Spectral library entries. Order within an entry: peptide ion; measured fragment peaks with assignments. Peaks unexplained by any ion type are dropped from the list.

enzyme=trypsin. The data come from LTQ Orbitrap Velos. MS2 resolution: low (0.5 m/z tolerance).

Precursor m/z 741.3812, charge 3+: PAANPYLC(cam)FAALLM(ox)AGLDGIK
432.32;26 (y4)
545.36;23 (y5)
553.22;31 (b10++)
588.95;77 (b11++)
602.35;85 (y6)
603.41;34 (y6 13C)
645.55;69 (b12++)
673.45;65 (y7)
674.47;33 (y7 13C)
701.75;39 (b13++)
727.44;27 (b7)
775.66;55 (b14++)
811.10;44 (b15++)
820.48;71 (y8)
821.57;28 (y8 13C)
839.61;36 (b16++)
933.55;66 (y9)
934.55;21 (y9 13C)
1038.73;100 (b20++)
1105.61;21 (b10)
1176.54;46 (b11)
1177.52;29 (b11 13C)
1289.71;30 (b12)
1402.83;21 (b13)
Confidence: 0.99